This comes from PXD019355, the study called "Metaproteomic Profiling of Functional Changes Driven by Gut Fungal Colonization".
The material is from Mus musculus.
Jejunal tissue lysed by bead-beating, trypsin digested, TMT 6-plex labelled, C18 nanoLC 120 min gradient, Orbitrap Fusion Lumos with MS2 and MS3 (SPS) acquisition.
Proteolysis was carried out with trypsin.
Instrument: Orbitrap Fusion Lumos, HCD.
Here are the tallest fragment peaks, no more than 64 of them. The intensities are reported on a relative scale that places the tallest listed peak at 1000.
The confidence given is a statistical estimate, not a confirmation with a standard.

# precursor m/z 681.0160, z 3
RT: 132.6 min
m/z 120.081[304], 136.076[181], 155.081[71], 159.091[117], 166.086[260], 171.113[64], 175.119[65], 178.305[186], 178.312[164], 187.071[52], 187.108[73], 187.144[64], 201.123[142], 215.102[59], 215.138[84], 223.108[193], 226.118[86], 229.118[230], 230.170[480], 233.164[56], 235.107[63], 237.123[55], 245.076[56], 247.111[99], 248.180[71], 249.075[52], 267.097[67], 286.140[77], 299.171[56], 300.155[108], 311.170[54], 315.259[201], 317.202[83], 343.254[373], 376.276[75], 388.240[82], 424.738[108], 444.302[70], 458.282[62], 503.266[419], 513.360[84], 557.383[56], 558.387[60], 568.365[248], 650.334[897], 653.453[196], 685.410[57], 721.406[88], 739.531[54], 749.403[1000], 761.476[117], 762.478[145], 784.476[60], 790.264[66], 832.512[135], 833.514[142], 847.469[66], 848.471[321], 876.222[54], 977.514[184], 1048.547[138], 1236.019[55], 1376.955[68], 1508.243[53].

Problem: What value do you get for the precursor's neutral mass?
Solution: From (m/z − 1.00728) × 3 we get 2040.026 Da.

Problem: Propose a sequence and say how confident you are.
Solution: [TMT6plex]-SADFVVEAIGDDVGTLGF, almost certain, 99%

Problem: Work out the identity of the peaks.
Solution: {"749.40": "b5", "650.33": "b4", "230.17": "tag ion", "503.27": "b3", "848.47": "b6", "120.08": "Imm-F", "166.09": "y1", "229.12": "int. VE", "223.11": "y2", "977.51": "b7", "201.12": "int. VE-CO", "1048.55": "b8", "300.16": "int. VEA", "721.41": "a5", "215.14": "int. TL", "317.20": "b1", "388.24": "b2", "286.14": "int. IGD", "187.11": "int. DV-CO", "187.14": "int. TL-CO", "171.11": "int. IG", "215.10": "int. DV", "187.07": "int. AD"}

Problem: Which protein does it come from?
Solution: Filamin-A (Flna, Q8BTM8), residues 594 to 611.

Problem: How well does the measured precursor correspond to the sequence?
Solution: Expected m/z 681.0158; deviation +0.4 ppm.

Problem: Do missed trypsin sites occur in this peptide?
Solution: No missed cleavages.